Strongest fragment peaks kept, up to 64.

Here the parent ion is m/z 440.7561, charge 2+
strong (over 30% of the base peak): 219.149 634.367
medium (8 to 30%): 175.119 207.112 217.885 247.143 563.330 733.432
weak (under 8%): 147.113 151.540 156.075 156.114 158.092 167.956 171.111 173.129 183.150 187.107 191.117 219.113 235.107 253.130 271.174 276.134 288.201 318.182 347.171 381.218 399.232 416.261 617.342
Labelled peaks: 158.09 -> y1-NH3, 171.11 -> internal-VA, 175.12 -> y1, 191.12 -> internal-AF-CO, 219.11 -> internal-AF, 219.15 -> a2, 247.14 -> b2, 271.17 -> y2-NH3, 276.13 -> internal-FQ, 288.20 -> y2, 318.18 -> b3, 347.17 -> internal-AFQ, 399.23 -> y3-NH3, 416.26 -> y3, 563.33 -> y4, 617.34 -> y5-NH3, 634.37 -> y5, 733.43 -> y6
Best candidate: FVAFQLR (0.99)
PTMs: none | Elemental formula: C43H65N11O9 | Calculated monoisotopic mass: 879.4967 Da | Error: +1.1 ppm | Share of listed intensity explained: 84% | Backbone bonds with an ion: 6 of 6 | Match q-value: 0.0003 | From protein: Propionyl-CoA carboxylase alpha chain, mitochondrial (PCCA, P05165) | Measured neutral mass: 879.498 Da | Cleavage: one end was not made by the enzyme | Order taken from the database: none

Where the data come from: Sample source (organism): Homo sapiens. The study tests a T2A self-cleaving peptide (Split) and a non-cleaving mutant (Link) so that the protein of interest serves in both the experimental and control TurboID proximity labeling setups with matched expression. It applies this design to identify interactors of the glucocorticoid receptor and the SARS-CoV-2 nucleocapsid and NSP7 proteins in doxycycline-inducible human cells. The digestion used trypsin. The data come from Q Exactive HF. Fragment m/z values are singly charged equivalents where a charge could be assigned, and as recorded otherwise.